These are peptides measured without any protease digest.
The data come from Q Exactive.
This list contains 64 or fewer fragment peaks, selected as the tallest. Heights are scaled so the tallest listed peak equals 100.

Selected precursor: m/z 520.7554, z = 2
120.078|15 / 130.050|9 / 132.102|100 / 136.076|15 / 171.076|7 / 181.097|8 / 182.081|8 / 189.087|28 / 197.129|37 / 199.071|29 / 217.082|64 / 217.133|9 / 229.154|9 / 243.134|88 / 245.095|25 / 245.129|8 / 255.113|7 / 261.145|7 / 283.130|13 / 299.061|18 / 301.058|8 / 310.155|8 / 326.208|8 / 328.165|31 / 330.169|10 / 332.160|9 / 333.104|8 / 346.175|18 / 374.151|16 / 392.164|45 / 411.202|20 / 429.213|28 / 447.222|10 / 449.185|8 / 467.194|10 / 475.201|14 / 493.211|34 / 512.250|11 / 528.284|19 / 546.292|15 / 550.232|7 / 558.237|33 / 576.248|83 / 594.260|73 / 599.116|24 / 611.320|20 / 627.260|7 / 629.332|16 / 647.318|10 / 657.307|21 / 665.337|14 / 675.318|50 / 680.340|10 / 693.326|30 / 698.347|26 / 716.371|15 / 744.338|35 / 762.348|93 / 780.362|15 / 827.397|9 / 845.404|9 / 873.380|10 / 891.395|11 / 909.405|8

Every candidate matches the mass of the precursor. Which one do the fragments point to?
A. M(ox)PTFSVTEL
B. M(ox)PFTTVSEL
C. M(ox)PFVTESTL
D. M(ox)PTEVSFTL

B fits best. Compare the matched b and y ions: 6 for A, 9 for B, 4 for C and 3 for D.

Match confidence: good
Peak annotations:
132.10,y1
181.10,b2-CH4SO
189.09,internal SE-CO
199.07,internal SE-H2O
217.08,internal SE
217.13,internal PF-CO
243.13,y2-H2O
245.10,b2
245.13,internal PF
261.15,y2
328.17,b3-CH4SO
330.17,y3-H2O
346.18,internal PFT
374.15,b3-H2O
392.16,b3
429.21,b4-CH4SO
447.22,internal PFTT
475.20,b4-H2O
493.21,b4
546.29,internal PFTTV
576.25,b5-H2O
594.26,b5
629.33,b6-CH4SO
665.34,a6
675.32,b6-H2O
693.33,b6
762.35,b7-H2O
780.36,b7
845.40,b8-CH4SO
891.40,b8-H2O
909.41,b8